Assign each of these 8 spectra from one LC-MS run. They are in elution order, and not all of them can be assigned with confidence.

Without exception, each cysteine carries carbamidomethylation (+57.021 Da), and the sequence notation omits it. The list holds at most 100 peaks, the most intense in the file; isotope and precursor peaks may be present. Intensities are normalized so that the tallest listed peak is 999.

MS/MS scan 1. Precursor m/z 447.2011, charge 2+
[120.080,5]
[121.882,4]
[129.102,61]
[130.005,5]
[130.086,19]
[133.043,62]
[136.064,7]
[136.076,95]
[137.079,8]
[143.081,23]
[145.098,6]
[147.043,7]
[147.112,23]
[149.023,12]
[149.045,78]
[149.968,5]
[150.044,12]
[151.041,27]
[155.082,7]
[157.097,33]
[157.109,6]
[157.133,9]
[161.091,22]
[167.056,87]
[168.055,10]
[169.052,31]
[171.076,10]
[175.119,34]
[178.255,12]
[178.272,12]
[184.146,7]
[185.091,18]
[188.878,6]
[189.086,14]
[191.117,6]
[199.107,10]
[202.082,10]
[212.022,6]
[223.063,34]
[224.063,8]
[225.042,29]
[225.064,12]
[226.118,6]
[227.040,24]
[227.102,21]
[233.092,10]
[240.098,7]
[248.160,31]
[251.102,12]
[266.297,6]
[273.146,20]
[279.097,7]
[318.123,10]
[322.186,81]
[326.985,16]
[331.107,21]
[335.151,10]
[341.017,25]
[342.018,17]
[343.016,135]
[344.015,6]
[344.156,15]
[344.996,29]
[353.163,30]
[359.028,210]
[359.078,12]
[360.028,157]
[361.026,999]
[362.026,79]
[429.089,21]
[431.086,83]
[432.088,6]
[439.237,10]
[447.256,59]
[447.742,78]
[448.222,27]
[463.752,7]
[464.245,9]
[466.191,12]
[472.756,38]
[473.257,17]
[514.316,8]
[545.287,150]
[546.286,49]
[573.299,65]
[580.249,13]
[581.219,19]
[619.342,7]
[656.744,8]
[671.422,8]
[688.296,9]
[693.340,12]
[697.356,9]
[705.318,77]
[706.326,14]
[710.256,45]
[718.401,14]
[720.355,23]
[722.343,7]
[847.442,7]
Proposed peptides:
* STCPLCR (85%)
Assigned peaks: 133.04 is immonium C(cam), 157.11 is y1-H2O, 161.09 is a2, 171.08 is b2-H2O, 175.12 is y1, 189.09 is b2, 273.15 is y4^2, 318.12 is y2-NH3, 331.11 is b3-H2O, 335.15 is y2, 353.16 is y5^2, 545.29 is y4, 546.29 is y4 M+1, 688.30 is y5-NH3, 705.32 is y5, 706.33 is y5 M+1

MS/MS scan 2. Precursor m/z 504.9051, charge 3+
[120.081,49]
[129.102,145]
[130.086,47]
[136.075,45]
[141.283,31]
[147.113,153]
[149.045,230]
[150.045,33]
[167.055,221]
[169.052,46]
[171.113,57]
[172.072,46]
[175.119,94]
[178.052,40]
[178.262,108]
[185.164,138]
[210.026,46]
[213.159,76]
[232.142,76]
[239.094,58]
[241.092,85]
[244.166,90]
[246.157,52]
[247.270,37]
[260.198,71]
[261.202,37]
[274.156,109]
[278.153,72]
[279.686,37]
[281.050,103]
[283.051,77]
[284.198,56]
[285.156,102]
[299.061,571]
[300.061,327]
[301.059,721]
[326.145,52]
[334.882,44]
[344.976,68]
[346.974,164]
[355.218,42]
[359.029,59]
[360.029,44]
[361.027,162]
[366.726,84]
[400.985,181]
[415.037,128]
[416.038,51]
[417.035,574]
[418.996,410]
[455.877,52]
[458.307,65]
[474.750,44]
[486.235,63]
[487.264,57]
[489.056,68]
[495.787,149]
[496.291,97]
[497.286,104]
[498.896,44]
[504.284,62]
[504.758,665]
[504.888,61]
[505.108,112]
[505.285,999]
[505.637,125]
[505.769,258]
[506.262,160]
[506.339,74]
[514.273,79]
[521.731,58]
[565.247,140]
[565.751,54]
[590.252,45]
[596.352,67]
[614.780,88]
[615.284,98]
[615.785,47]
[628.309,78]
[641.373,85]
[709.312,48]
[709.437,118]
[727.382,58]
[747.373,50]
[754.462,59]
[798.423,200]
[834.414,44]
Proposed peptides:
* NGLVSSEVHNEDGR (90%)
Assigned peaks: 172.07 is b2, 175.12 is y1, 232.14 is y2, 285.16 is b3, 498.90 is prec-H2O^3, 521.73 is y9^2, 565.25 is y10^2, 565.75 is y10^2 M+1, 590.25 is y5, 614.78 is y11^2, 615.28 is y11^2 M+1, 615.79 is y11^2 M+2

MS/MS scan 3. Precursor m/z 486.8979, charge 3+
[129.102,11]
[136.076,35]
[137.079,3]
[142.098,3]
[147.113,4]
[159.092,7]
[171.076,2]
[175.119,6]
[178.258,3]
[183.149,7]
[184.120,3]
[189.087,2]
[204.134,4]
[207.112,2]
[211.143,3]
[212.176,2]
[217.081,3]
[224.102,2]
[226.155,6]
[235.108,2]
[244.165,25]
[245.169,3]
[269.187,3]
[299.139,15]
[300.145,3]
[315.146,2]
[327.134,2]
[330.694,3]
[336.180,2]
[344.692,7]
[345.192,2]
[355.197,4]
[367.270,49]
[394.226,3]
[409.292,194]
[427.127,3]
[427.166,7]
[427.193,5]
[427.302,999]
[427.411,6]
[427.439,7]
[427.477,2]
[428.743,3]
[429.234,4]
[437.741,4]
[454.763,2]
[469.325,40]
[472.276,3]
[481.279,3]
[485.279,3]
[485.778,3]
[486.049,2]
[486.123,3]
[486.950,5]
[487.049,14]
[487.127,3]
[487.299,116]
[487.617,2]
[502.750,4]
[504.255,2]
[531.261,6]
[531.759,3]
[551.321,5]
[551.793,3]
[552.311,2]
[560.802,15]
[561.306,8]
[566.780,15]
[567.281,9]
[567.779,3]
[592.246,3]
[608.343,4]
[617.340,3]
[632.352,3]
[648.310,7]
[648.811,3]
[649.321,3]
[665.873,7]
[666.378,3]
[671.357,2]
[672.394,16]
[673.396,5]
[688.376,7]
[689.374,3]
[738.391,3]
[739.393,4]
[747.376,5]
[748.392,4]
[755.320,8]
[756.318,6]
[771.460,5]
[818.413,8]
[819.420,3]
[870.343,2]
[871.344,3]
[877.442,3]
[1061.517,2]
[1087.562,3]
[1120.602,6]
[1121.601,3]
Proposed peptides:
* YYAGWADKYHGK (60%)
Assigned peaks: 129.10 is y1-H2O, 136.08 is immonium Y, 137.08 is immonium Y M+1, 147.11 is y1, 159.09 is immonium W, 204.13 is y2, 299.14 is a2, 300.15 is a2 M+1, 327.13 is b2, 502.75 is y8^2, 504.26 is y4, 531.26 is y9^2, 531.76 is y9^2 M+1, 566.78 is y10^2, 567.28 is y10^2 M+1, 567.78 is y10^2 M+2, 632.35 is y5, 648.31 is y11^2, 648.81 is y11^2 M+1, 747.38 is y6, 818.41 is y7, 819.42 is y7 M+1, 1061.52 is y9
Further peaks fit a co-eluting peptide: KPLPDHVSIVEPK (3+), giving 226.16 is b2, 244.17 is y2, 472.28 is y4, 551.32 is b5, 672.39 is y6, 688.38 is b6, 771.46 is y7, 1120.60 is y10

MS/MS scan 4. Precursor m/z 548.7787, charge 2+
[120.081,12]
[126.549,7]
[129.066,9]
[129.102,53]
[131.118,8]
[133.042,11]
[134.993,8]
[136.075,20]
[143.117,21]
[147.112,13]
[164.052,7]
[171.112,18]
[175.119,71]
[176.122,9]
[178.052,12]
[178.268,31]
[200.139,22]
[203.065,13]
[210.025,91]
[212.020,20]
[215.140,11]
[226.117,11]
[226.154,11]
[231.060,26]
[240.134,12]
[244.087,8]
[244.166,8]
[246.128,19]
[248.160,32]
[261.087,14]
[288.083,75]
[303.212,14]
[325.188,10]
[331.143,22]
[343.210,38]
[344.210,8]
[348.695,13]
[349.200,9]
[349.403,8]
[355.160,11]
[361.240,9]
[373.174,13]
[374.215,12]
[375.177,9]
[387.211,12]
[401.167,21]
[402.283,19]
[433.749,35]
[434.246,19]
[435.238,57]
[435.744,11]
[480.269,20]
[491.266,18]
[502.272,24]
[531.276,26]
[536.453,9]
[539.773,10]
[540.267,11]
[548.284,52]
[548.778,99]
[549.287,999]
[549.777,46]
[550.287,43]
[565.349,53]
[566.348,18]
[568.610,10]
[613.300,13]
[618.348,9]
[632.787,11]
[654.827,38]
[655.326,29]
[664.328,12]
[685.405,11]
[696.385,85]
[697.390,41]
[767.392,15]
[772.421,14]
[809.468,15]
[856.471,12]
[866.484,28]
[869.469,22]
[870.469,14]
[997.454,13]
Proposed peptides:
* DDGLMYVKR (90%)
Assigned peaks: 136.08 is immonium Y, 175.12 is y1, 176.12 is y1 M+1, 203.07 is a2, 231.06 is b2, 288.08 is b3, 303.21 is y2, 348.70 is y5^2, 349.20 is y5^2 M+1, 373.17 is a4, 401.17 is b4, 402.28 is y3, 433.75 is y7^2, 491.27 is y8^2, 539.77 is prec-H2O^2, 540.27 is prec-NH3^2, 548.78 is prec^2, 565.35 is y4, 566.35 is y4 M+1, 696.39 is y5, 697.39 is y5 M+1, 809.47 is y6, 866.48 is y7

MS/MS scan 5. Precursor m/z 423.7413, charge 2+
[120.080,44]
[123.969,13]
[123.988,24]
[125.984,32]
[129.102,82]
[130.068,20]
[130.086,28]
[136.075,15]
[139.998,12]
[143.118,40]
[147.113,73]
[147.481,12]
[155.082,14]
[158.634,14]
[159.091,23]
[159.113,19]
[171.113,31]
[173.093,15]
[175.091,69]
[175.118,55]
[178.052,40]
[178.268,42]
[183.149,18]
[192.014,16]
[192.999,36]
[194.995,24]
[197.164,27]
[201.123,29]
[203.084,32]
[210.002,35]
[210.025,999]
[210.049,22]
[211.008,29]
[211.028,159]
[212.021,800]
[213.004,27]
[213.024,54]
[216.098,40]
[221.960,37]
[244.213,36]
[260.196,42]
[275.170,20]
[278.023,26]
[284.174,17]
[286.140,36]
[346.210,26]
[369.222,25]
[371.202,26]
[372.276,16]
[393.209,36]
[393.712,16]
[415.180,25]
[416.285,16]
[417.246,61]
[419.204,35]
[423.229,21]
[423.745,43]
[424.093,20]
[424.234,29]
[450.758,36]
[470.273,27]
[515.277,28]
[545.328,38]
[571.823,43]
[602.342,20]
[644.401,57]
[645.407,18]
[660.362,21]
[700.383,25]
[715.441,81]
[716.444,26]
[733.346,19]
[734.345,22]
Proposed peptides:
* MAVEGVLK (90%)
Assigned peaks: 129.10 is y1-H2O, 130.09 is y1-NH3, 147.11 is y1, 175.09 is a2, 203.08 is b2, 260.20 is y2, 416.29 is y4, 545.33 is y5, 644.40 is y6, 645.41 is y6 M+1, 700.38 is b7, 715.44 is y7, 716.44 is y7 M+1

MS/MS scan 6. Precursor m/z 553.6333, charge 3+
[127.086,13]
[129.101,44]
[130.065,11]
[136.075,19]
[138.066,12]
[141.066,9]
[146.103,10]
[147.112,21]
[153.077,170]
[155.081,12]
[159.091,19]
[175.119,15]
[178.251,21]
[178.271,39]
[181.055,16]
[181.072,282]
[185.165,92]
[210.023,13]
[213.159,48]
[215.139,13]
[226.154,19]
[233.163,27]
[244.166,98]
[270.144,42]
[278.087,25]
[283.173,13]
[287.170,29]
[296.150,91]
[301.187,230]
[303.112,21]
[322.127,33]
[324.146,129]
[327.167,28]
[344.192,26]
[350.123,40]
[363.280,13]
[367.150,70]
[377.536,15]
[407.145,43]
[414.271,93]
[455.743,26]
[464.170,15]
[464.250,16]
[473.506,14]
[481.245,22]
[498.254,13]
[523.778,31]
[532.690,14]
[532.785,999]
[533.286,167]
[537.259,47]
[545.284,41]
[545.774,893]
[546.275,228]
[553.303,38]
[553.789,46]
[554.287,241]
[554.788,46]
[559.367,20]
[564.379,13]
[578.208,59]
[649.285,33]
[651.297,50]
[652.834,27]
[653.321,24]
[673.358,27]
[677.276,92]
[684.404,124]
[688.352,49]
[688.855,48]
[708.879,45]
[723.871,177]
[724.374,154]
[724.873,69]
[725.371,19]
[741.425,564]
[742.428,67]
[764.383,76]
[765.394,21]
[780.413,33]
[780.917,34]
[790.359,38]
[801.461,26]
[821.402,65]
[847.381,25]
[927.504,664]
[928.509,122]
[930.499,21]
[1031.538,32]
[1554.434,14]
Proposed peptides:
* VLAACLTEKGAEQLR (90%)
Assigned peaks: 175.12 is y1, 185.17 is a2, 213.16 is b2, 652.83 is y11^2, 673.36 is y6, 688.35 is y12^2, 688.86 is y12^2 M+1, 723.87 is y13^2, 724.37 is y13^2 M+1, 724.87 is y13^2 M+2, 725.37 is y13^2 M+3, 780.41 is y14^2, 780.92 is y14^2 M+1, 801.46 is y7, 930.50 is y8, 1031.54 is y9

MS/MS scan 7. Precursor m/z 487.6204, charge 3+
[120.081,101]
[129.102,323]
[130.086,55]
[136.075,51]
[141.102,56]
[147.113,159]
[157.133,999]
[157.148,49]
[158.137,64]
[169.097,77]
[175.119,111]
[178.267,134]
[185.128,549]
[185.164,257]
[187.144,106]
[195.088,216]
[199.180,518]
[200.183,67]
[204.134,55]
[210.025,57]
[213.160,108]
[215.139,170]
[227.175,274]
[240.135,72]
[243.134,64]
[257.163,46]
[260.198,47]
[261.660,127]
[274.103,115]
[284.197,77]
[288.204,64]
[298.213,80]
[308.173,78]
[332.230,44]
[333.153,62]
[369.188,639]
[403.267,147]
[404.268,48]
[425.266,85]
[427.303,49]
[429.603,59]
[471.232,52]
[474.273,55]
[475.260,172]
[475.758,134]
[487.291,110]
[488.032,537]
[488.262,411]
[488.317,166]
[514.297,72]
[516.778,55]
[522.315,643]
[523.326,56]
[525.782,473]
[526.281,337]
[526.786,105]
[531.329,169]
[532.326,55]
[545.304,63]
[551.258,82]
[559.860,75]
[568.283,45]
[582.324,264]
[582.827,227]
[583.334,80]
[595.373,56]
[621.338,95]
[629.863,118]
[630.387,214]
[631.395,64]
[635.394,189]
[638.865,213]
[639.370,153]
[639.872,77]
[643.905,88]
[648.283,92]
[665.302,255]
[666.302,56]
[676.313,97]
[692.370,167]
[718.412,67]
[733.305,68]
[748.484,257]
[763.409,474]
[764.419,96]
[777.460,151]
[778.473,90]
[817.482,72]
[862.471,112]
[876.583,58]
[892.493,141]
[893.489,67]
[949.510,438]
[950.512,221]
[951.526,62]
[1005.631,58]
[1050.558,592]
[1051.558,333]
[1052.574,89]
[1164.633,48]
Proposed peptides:
* ALLLTGDFVQAGKK (99%)
Assigned peaks: 120.08 is immonium F, 129.10 is y1-H2O, 130.09 is y1-NH3, 147.11 is y1, 157.13 is a2, 158.14 is a2 M+1, 185.13 is b2, 257.16 is int AGK, 274.10 is int TGD, 298.21 is b3, 332.23 is y3, 403.27 is y4, 404.27 is y4 M+1, 475.26 is y9^2, 475.76 is y9^2 M+1, 514.30 is y5-NH3, 516.78 is y10-H2O^2, 525.78 is y10^2, 526.28 is y10^2 M+1, 526.79 is y10^2 M+2, 531.33 is y5, 582.32 is y11^2, 582.83 is y11^2 M+1, 583.33 is y11^2 M+2, 629.86 is y12-H2O^2, 630.39 is y6, 631.40 is y6 M+1, 638.87 is y12^2, 639.37 is y12^2 M+1, 639.87 is y12^2 M+2, 777.46 is y7, 892.49 is y8, 893.49 is y8 M+1, 949.51 is y9, 950.51 is y9 M+1, 1050.56 is y10, 1051.56 is y10 M+1
Further peaks fit a co-eluting peptide: GHLENNPALEKLLPHIR (4+), giving 175.12 is y1, 195.09 is b2, 288.20 is y2, 308.17 is b3, 425.27 is y3, 522.32 is y4, 551.26 is b5, 665.30 is b6, 748.48 is y6, 876.58 is y7

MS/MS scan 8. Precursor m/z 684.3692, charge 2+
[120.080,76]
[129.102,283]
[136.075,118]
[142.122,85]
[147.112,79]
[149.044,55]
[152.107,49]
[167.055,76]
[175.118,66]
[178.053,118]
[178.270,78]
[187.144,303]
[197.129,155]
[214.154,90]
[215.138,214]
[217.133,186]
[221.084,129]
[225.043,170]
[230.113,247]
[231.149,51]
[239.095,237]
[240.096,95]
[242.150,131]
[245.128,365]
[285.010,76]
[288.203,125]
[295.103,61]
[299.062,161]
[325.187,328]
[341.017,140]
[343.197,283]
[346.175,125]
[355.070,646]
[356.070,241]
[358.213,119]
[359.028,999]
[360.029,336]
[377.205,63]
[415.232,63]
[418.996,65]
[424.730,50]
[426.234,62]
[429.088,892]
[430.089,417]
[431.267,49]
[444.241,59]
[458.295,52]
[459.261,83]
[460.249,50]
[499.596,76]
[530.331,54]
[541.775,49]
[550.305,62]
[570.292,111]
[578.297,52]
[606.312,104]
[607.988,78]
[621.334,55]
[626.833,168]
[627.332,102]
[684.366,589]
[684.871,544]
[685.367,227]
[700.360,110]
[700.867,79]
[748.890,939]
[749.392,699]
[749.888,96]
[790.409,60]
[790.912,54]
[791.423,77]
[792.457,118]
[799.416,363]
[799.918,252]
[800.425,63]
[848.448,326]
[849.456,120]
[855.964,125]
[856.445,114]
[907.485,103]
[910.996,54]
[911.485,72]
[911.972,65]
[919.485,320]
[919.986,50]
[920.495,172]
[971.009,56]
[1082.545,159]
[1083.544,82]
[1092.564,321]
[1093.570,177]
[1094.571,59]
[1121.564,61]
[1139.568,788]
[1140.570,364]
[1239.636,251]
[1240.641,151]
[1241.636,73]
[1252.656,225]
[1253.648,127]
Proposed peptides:
* KFGQDYVLELR (90%)
Assigned peaks: 120.08 is immonium F, 136.08 is immonium Y, 175.12 is y1, 288.20 is y2, 530.33 is y4, 684.37 is prec^2, 684.87 is prec^2 M+1, 685.37 is prec^2 M+2, 792.46 is y6, 907.49 is y7, 1092.56 is y9, 1093.57 is y9 M+1, 1094.57 is y9 M+2, 1239.64 is y10, 1240.64 is y10 M+1, 1241.64 is y10 M+2
Further peaks fit a co-eluting peptide: ITQLTPFIGYAGGKTQTEK (3+), giving 147.11 is y1, 215.14 is b2, 343.20 is b3, 606.31 is y5, 791.42 is y7, 848.45 is y8, 919.49 is y9, 1082.55 is y10, 1139.57 is y11, 1252.66 is y12

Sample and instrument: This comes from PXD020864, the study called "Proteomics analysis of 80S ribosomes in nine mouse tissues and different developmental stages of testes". Material from Mus musculus was analysed. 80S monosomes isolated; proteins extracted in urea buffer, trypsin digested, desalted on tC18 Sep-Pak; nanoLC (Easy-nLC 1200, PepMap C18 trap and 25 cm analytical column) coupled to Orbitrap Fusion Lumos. Conditions of this sample: material: liver; time: adult; extract: 80S ribosome (monosome) proteins. The peptides result from digestion with trypsin. Mass spectrometer: Orbitrap Fusion Lumos. Fragmentation method: HCD.